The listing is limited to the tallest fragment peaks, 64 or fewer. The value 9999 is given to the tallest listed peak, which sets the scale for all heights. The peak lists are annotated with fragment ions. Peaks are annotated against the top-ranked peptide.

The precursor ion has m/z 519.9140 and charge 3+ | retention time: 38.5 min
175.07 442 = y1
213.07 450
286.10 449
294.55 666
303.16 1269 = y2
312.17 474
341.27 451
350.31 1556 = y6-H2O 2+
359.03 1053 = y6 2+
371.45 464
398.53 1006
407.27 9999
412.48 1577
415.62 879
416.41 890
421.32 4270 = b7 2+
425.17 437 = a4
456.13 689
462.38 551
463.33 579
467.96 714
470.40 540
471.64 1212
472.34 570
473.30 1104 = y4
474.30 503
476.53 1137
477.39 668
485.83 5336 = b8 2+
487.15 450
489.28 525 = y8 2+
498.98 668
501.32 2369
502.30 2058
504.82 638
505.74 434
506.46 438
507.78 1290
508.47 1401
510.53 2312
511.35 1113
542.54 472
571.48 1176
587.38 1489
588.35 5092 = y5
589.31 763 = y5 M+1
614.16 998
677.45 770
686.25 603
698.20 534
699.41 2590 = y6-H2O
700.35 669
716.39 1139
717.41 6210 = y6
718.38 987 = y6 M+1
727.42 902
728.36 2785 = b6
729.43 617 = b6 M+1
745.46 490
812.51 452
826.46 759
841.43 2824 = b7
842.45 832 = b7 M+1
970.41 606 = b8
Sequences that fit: {"ADEHQFIEN(deam)GLQR": "highly likely"}
Theoretical neutral mass: 1556.7219 Da | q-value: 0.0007 | Protein's organism: Haloferax volcanii | Observed mass: 1556.720 Da

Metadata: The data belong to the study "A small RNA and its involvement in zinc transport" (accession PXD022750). Taxonomy: Haloferax volcanii. The proteins had been digested by trypsin. How were the spectra acquired? On LTQ Orbitrap Velos, using CID. The fragment scans are low resolution (about ±0.5 m/z).